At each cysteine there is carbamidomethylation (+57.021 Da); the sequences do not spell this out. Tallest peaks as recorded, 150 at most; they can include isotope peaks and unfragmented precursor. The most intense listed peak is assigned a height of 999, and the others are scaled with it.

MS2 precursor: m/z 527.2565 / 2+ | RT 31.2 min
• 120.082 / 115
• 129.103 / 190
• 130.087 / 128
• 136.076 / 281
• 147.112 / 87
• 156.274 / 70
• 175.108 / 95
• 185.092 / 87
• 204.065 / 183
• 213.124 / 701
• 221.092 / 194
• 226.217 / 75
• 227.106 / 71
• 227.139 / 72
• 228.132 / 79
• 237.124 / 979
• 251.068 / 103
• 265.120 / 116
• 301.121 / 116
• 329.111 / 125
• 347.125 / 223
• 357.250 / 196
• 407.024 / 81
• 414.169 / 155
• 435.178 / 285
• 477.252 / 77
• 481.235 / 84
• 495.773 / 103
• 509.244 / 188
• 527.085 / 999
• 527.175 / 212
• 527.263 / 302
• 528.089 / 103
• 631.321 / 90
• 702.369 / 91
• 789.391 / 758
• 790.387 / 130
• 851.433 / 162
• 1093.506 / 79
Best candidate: TYSACNPLK
Confidence in the match: 0.99
Mods: only the fixed ones; Elemental formula: C45H72N12O15S; Calculated monoisotopic mass: 1052.4961 Da; Backbone bonds with an ion: 4 of 8; Source protein: Crh-like protein (AO090005001090, Q2UQV1); Protein positions: 21-29; Taxon: Aspergillus oryzae; Measured neutral mass: 1052.498 Da; Specificity: one end was not made by the enzyme; Residues the ladder does not order: T1-Y2, S3-A4, C5-N6, P7-L8
Labelled peaks:
  237.124 a2
  789.391 y7
  136.076 immonium Y
  357.250 y3
  129.103 y1-H2O
  790.387 y7+i
  130.087 y1-NH3
  265.120 b2
  631.321 y5
  147.112 y1

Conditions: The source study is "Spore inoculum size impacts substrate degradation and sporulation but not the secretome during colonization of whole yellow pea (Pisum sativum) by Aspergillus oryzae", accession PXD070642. Organisms in this study: Lathyrus oleraceus and Aspergillus oryzae RIB40. Sample conditions: material: aqueous extract of colonized pea; time: 7 days; medium: whole yellow pea (solid-state fermentation). The proteins had been digested by trypsin. Source instrument: Orbitrap Exploris 480.